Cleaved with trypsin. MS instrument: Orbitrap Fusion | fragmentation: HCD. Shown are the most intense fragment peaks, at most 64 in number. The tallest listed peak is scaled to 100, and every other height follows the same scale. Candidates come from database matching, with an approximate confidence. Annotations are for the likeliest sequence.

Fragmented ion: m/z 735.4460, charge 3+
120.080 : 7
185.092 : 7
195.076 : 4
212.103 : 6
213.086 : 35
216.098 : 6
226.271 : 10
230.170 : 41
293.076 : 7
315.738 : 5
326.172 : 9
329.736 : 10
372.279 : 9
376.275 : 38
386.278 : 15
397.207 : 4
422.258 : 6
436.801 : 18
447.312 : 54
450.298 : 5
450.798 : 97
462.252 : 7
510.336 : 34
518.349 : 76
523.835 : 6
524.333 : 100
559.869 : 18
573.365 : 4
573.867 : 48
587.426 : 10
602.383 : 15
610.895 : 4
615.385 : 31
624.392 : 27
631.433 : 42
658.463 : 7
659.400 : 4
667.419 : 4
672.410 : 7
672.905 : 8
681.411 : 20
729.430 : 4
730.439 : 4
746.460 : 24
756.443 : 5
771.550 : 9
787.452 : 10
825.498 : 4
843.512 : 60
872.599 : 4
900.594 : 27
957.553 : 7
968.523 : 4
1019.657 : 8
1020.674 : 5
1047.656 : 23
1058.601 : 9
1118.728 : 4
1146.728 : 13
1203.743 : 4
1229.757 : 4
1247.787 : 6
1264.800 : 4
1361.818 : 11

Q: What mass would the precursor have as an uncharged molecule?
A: 2203.316 Da, from (m/z − 1.00728) × 3.

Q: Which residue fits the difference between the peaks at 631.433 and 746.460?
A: Between the peaks lies a gap of 115.027, matching aspartate (D), for which the residue mass is 115.027.

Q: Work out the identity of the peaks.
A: 120.080 immonium F; 185.092 internal-PD-CO; 212.103 internal-NP; 213.086 internal-PD; 216.098 internal-TN; 230.170 intact tag; 326.172 internal-PDI; 329.736 b2²⁺; 376.275 y1; 386.278 b3²⁺; 397.207 internal-PDIA; 422.258 y6²⁺; 447.312 y2; 450.798 b4²⁺; 518.349 y3; 524.333 b5²⁺; 573.867 b6²⁺; 587.426 b1; 615.385 b7-H2O²⁺; 624.392 b7²⁺; 631.433 y4; 658.463 b2; 672.410 b8-H2O²⁺; 672.905 b8-NH3²⁺; 681.411 b8²⁺; 746.460 y5; 771.550 b3; 787.452 b10²⁺; 825.498 y6-H2O; 843.512 y6; 872.599 a4; 900.594 b4; 957.553 y7; 1019.657 a5; 1047.656 b5; 1058.601 y8; 1118.728 a6; 1146.728 b6; 1229.757 b7-H2O; 1361.818 b8

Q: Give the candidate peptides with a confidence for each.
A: [TMT6plex]-K[TMT6plex]ALEFVTNPDIAAK[TMT6plex] (firm, 99%)

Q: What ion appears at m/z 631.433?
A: mz=631.433; ion=y4; description=the last 4 residues (IAAK), charge 1+

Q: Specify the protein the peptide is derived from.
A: Small subunit processome component 20 homolog (UTP20, O75691), residues 2731 to 2744.

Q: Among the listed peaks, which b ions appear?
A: b1, b2, b3, b4, b5, b6, b7, b8 and b10.

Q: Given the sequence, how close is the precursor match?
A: Error -1.1 ppm vs. calculated m/z 735.4468.